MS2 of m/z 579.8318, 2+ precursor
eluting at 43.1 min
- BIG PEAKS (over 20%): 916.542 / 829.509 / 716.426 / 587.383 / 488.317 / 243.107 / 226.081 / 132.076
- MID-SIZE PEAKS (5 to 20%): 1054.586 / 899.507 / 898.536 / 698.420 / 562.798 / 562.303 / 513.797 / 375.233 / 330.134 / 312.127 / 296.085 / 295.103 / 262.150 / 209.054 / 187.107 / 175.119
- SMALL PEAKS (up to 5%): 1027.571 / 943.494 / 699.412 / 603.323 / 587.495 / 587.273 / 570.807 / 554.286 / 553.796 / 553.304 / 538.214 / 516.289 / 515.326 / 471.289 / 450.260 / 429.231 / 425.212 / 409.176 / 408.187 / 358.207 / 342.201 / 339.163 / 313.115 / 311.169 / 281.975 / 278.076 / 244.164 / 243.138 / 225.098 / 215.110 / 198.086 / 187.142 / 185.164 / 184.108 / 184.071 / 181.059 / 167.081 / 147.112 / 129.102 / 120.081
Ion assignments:
mz,ion
175.119,y1 +R
262.150,y2 +S
375.233,y3 +L
488.317,y4 +L
587.383,y5 +V
716.426,y6 +E
829.509,y7 +L
916.542,y8 +S
243.107,b2 +NQ
358.207,y3-NH3
471.289,y4-NH3
698.420,y6-H2O
898.536,y8-H2O
899.507,y8-NH3
450.260,y8-NH3++
1027.571,y9-NH3
513.797,y9-H2O++
225.098,b2-H2O
226.081,b2-NH3
312.127,b3-H2O
313.115,b3-NH3
425.212,b4-H2O
215.110,a2
342.201,internal LEV
429.231,internal SLEV
Candidates:
* NQSLEVLLSR (good)
Elemental formula: C49H87N15O17; Error: +7.4 ppm; Bonds covered: 8 of 9; Stretches of unproven order: N1-Q2

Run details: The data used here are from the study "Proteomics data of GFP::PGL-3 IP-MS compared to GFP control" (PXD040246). The origin of the sample is Caenorhabditis elegans. Digested with trypsin. Instrument and fragmentation method: Orbitrap Exploris 480, HCD.